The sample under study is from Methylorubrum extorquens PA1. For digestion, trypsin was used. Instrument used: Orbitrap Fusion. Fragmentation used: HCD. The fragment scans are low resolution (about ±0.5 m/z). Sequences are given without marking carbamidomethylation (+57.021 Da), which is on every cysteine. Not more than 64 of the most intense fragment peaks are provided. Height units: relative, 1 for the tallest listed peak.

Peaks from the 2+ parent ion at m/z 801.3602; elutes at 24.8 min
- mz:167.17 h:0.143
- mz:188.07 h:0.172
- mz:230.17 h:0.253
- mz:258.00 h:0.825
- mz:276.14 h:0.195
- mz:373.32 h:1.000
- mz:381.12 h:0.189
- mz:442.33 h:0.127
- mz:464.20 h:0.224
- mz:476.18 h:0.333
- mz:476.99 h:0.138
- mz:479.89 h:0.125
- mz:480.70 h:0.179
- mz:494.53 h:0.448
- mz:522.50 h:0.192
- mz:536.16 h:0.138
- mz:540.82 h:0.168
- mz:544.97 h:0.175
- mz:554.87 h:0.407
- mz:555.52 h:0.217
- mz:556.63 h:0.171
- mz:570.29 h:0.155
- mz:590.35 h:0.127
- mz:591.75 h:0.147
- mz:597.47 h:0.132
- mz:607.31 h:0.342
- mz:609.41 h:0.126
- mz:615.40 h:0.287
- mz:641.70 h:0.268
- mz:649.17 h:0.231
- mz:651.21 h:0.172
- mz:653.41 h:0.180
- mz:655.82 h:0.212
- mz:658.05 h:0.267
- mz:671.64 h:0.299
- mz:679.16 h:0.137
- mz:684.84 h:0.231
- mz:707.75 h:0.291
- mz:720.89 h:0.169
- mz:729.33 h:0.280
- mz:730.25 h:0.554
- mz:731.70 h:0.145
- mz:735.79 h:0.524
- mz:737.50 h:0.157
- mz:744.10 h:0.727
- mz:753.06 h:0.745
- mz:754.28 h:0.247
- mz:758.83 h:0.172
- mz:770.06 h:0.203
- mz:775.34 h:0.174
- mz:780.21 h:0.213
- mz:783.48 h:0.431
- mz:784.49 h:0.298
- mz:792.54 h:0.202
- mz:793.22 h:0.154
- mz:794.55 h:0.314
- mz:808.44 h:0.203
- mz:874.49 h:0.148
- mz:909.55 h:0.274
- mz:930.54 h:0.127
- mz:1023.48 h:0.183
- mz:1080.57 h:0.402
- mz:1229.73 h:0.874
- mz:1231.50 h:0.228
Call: SGTYLGNDGARHPCP (99%)
Mods: only the fixed ones | Chemical formula: C66H100N22O23S | Error: +0.4 ppm | Neutral mass: 1600.706 Da | Stretches of unproven order: S1-T3, A10-H12
Matched peaks: 276.14 -> y2, 373.32 -> y3, 522.50 -> b5, 597.47 -> y11²⁺, 679.16 -> y12²⁺, 737.50 -> y6, 744.10 -> b14²⁺, 792.54 -> p-H2O²⁺, 794.55 -> y7, 808.44 -> b8, 909.55 -> y8, 1023.48 -> y9, 1080.57 -> y10, 1229.73 -> b12